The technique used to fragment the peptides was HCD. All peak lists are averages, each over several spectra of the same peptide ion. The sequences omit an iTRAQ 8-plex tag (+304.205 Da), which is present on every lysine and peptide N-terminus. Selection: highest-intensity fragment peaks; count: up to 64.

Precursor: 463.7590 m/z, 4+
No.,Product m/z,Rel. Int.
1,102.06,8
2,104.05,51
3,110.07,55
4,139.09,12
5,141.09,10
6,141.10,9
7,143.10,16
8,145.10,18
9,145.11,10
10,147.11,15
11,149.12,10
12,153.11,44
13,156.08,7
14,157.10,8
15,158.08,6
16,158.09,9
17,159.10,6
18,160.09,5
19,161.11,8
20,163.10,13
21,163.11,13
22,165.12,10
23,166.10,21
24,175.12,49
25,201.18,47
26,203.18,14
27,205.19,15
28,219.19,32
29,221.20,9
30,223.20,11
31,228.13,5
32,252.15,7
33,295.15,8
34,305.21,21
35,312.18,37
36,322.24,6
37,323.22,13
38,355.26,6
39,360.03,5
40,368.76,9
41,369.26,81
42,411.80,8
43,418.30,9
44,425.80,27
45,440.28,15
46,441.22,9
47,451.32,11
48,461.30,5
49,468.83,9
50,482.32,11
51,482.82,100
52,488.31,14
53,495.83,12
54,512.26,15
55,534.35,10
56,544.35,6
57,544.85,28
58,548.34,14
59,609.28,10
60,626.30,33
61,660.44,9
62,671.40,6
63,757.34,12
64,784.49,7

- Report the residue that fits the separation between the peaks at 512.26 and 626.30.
  Observed difference: 114.04. Matching residue: asparagine (N). Residue mass: 114.04.

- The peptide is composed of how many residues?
  A total of 10 residues.

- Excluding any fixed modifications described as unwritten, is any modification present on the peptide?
  None to report.

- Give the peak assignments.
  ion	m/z
y1 +R	175.12
y2 +H	312.18
y3 +E	441.22
y4 +A	512.26
y5 +N	626.30
y6 +M	757.34
b1++ +K	369.26
b2++ +L	425.80
b3++ +N	482.82
b4++ +M	548.34
y1-NH3	158.09
y2-NH3	295.15
y5-NH3	609.28
int. LN	228.13
imm E	102.06
imm M	104.05
imm H	110.07
tag ion	305.21

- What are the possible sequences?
  KLNMMNAEHR (almost certain, 99%)